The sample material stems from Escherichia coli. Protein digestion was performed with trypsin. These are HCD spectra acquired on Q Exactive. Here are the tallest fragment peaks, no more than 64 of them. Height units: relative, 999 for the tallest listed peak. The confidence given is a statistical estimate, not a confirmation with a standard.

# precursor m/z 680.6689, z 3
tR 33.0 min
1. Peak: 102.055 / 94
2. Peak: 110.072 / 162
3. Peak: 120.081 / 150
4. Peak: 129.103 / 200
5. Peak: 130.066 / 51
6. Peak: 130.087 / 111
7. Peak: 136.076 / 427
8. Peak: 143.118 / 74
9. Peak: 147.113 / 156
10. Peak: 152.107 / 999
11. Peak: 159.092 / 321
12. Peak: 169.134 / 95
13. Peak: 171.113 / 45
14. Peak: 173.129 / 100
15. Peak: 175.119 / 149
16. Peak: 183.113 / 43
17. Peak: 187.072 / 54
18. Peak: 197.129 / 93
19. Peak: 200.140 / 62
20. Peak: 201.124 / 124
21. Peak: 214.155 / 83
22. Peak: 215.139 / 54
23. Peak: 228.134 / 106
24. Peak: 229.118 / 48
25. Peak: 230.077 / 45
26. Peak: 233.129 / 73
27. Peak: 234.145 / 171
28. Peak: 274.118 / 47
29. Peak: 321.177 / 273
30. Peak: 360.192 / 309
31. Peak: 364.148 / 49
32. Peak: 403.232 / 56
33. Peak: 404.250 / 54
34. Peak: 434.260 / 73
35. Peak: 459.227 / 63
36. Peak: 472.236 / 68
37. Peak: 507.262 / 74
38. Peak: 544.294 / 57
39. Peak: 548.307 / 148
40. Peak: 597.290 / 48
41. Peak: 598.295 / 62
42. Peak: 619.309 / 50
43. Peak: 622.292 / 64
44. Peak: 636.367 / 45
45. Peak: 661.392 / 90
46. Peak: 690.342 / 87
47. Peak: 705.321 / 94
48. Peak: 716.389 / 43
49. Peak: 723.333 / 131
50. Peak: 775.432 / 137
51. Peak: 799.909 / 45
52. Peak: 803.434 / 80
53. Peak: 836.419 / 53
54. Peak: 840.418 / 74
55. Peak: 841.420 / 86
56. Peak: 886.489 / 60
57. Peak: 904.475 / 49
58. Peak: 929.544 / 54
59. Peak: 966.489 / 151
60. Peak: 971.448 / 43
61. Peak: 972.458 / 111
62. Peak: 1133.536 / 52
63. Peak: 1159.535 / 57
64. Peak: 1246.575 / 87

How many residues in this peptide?
Length: 17 residues.

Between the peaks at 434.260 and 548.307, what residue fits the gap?
For a gap of 114.047, the match is asparagine (N), with residue mass 114.043.

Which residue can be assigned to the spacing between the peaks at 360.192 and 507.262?
A gap of 147.070 fits phenylalanine (F), residue mass 147.068.

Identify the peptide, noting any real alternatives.
YK(cr)FDTIADNENLNISSK (prob. 99%)

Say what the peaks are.
imm Y = 136.08, b2 = 360.19, y3 = 321.18, y1-H2O = 129.10, y2 = 234.15, y1 = 147.11, imm F = 120.08, y5 = 548.31, y7 = 775.43, b5 = 723.33, y1-NH3 = 130.09, imm E = 102.06, b5-H2O = 705.32, y6 = 661.39, b3 = 507.26, y4 = 434.26, b4 = 622.29, internal K(cr)FD = 459.23, b6 = 836.42, y10 = 1133.54, y8 = 904.48, internal FDT = 364.15